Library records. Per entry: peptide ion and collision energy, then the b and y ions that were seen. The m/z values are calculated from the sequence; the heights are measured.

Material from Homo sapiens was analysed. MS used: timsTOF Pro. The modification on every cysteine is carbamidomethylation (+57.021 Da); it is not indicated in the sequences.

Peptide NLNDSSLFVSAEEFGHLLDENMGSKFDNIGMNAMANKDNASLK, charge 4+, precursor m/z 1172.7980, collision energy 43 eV
228.134 549 b2
342.177 626 b3
457.204 867 b4
532.309 988 y5
544.236 922 b5
891.421 999 b8
990.489 220 b9

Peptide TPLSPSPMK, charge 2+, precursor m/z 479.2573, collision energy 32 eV
278.153 522 y2
375.206 999 y3
399.224 439 b4
462.238 587 y4
559.291 365 y5
583.309 296 b6
646.323 870 y6
759.407 481 y7
811.402 370 b8
856.460 166 y8

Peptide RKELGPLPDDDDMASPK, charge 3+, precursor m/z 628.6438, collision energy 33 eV
244.166 522 y2
545.721 592 y10++
584.352 515 b5
676.328 999 b12++
763.329 338 y7
794.488 615 b7
878.356 261 y8
993.383 353 y9
1090.436 492 y10

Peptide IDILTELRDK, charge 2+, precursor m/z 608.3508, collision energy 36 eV
418.241 774 y3
531.325 495 y4
660.367 594 y5
761.415 963 y6
874.499 999 y7
987.583 810 y8
1069.589 405 b9
1102.610 315 y9

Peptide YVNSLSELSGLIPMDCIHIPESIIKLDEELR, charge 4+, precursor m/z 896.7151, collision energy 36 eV
508.293 818 y8++
564.835 999 y9++
661.315 932 y5
664.330 599 b6
1015.578 504 y8
1106.061 828 y18++
1120.558 818 b20++
1163.594 409 b11
1228.595 904 b22++

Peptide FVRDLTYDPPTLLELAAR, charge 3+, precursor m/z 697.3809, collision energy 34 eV
430.277 609 y4
505.751 999 b8++
559.320 539 y5
672.404 482 y6
785.488 319 y7
886.536 390 y8
983.588 390 y9
1010.494 446 b8
1080.641 78 y10
1305.647 510 b11

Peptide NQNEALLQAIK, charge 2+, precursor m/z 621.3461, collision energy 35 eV
331.234 785 y3
486.194 510 b4
572.377 999 y5
685.461 558 y6
756.498 599 y7
783.400 448 b7
885.540 730 y8
999.583 579 y9
1127.642 145 y10

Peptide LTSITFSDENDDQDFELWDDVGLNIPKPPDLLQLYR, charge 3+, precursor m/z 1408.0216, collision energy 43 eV
451.266 999 y3
516.303 819 b5
663.371 436 b6
750.403 744 b7
994.473 648 b9
1126.607 223 y19++
1339.773 330 y11

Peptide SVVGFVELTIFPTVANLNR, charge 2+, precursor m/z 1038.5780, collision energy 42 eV
490.266 666 b5
516.289 648 y4
589.334 180 b6
831.461 540 b8
884.495 108 y8
932.509 468 b9
1031.563 711 y9
1045.593 999 b10
1192.661 558 b11
1245.695 540 y11
1358.779 468 y12

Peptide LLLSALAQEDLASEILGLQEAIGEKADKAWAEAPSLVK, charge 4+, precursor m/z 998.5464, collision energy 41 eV
498.329 371 b5
543.350 813 y5
611.413 398 b6
682.450 716 b7
743.430 424 y7
757.422 407 y14++
906.996 999 y17++
942.515 910 y18++
1007.036 954 y19++
1127.608 663 y21++
1167.662 460 b11

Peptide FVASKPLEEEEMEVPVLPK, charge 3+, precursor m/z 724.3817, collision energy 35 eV
318.181 528 b3
357.250 492 y3
456.765 403 y8++
501.269 392 b9++
533.308 513 b5
553.371 424 y5
565.790 926 b10++
630.311 999 b11++
650.329 492 y11++
743.445 298 b7
781.482 408 y7
819.918 356 y14++
872.488 382 b8
912.522 408 y8
927.482 424 y16++
963.000 434 y17++
964.490 439 b17++
1001.530 230 b9
1012.535 413 y18++
1013.016 267 b18++
1130.573 523 b10
1170.608 293 y10
1259.615 277 b11
1299.650 335 y11

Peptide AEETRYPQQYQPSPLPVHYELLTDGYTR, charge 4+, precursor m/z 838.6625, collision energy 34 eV
488.230 999 b8++
552.259 782 b9++
587.278 608 b5
633.791 624 b10++
750.342 400 b6
782.394 974 y13++
838.936 658 y14++
887.462 516 y15++
930.978 774 y16++
979.505 916 y17++
1043.534 958 y18++
1230.600 733 y10
1266.575 75 b10

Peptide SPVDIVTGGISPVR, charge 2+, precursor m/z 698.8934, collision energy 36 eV
371.240 310 y3
399.187 320 b4
458.272 737 y4
512.271 514 b5
611.340 601 b6
628.378 999 y6
685.399 562 y7
769.409 524 b8
786.447 417 y8
885.515 562 y9
998.599 970 y10
1113.626 359 y11
1212.695 979 y12